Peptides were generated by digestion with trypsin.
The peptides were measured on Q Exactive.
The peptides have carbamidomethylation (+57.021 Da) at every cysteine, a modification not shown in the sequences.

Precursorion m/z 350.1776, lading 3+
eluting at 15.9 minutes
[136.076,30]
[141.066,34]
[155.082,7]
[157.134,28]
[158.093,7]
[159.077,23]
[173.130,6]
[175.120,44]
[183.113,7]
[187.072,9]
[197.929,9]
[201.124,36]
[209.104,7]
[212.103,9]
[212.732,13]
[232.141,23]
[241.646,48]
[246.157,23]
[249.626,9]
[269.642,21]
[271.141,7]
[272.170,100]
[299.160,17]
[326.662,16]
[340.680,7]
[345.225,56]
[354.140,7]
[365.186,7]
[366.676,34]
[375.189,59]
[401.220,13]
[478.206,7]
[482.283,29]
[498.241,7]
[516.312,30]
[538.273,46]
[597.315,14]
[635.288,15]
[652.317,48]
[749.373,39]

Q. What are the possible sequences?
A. ADLPNHEPR (prob. 0.99)

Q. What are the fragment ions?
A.
mz,ion
158.093,y(1)-NH3
159.077,a(2)
175.120,y(1)
187.072,b(2)
212.103,int(PN)
269.642,y(4)++
272.170,y(2)
326.662,y(5)++
366.676,y(6)-NH3++
375.189,y(6)++
401.220,y(3)
478.206,int(PNHE)
538.273,y(4)
635.288,y(5)-NH3
652.317,y(5)
749.373,y(6)

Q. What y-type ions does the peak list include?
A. y1, y2, y3, y4, y5 and y6.